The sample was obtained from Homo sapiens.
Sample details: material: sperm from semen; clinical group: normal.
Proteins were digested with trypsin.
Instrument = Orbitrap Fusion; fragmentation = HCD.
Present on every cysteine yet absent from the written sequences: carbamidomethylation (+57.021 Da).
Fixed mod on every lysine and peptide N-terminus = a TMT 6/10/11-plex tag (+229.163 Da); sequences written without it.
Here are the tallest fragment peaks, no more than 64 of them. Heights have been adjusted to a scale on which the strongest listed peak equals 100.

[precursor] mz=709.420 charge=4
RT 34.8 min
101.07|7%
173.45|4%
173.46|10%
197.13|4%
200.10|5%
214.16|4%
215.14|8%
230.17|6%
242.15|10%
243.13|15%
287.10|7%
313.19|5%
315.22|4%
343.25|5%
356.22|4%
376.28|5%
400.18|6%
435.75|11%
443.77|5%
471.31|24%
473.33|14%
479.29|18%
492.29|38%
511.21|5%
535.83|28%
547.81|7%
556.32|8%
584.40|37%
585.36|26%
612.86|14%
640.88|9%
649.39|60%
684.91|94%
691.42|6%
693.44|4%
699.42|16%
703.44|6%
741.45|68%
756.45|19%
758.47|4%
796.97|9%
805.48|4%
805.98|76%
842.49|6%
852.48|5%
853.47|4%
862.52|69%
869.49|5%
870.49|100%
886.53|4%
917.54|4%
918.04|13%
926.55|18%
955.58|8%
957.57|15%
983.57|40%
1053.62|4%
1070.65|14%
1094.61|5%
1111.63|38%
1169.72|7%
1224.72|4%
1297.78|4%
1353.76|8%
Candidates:
1. LQLN[Deamidated]GNLQLELAQVLAQERPK - 99%
Modified residues: deamidation on N4
Molecular formula: C120[13C]8H218N32[15N]2O37
Calculated mass: 2833.6431 Da
Explained intensity: 89%
Cleavages seen: 20 of 20
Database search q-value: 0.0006
From protein: Fatty acid synthase (FASN, P49327)
Species: Homo sapiens
Order not fixed by the main ion series: none
Annotated peaks: 101.07 Imm-Q, 200.10 int AQ, 214.16 int QL-28, 215.14 int LE-28, 230.17 intact tag, 242.15 int QL, 243.13 int LE, 287.10 int N[Deamidated]GN, 313.19 int LAQ, 315.22 y3^2, 343.25 b1, 356.22 int LEL, 376.28 y1, 400.18 int LN[Deamidated]GN, 443.77 y5^2, 471.31 b2, 473.33 y2, 479.29 y6^2, 535.83 y7^2, 584.40 b3, 585.36 y8^2, 640.88 y9-17^2, 649.39 y9^2, 684.91 y10^2, 699.42 b4, 741.45 y11^2, 756.45 b5, 758.47 y4, 796.97 y12-18^2, 805.98 y12^2, 842.49 a6, 852.48 b6-18, 853.47 b6-17, 862.52 y13^2, 870.49 b6, 886.53 y5, 917.54 y14-18^2, 918.04 y14-17^2, 926.55 y14^2, 955.58 a7, 957.57 y6, 983.57 b7, 1053.62 y7-17, 1070.65 y7, 1094.61 b8-17, 1111.63 b8, 1169.72 y8, 1224.72 b9, 1297.78 y9, 1353.76 b10